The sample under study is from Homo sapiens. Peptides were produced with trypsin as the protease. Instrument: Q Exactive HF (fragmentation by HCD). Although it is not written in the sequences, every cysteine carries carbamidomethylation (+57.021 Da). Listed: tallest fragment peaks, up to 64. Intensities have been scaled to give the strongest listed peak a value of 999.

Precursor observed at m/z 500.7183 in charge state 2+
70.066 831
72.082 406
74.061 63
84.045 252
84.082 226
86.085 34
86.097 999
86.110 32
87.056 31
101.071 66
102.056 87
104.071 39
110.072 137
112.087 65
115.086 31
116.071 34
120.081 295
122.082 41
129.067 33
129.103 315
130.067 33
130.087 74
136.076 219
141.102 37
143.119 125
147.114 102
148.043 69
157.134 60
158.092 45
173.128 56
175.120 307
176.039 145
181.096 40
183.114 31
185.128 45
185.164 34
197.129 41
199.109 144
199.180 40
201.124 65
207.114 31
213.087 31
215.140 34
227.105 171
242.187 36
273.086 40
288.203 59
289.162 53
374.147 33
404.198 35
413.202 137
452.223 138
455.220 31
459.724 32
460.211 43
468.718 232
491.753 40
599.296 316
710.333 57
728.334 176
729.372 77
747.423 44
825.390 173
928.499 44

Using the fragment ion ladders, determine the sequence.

The 2+ precursor at m/z 500.7183 corresponds to a neutral mass of 999.422 Da.

Beginning at water plus a proton (19.018), read the y ions from the C-terminus:
y1 175.120: +156.102 = R
y2 289.162: +114.042 = N
y3 452.223: +163.061 = Y
y4 599.296: +147.073 = F
y5 728.334: +129.038 = E
y6 825.390: +97.056 = P
Subtracting the last y ion from MH+: 175.04 = M(+15.99) with the terminal +27.99

We read the b series from the N-terminus, starting from a proton (1.007):
b1 176.039: +175.032 = M(+15.99) with the terminal +27.99
b2 273.086: +97.047 = P

This spectrum was matched to (+27.99)-M(+15.99)PEFYNR, which has a computed mass of 999.412 Da.

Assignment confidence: 90%
Labelled peaks: 70.066 imm P; 84.045 imm E-H2O; 87.056 imm N; 102.056 imm E; 112.087 imm R-NH3; 120.081 imm F; 136.076 imm Y; 148.043 a1; 158.092 y1-NH3; 175.120 y1; 176.039 b1; 273.086 b2; 289.162 y2; 404.198 y6-H2O++; 413.202 y6++; 452.223 y3; 468.718 precursor-CH4SO++; 599.296 y4; 710.333 y5-H2O; 728.334 y5; 825.390 y6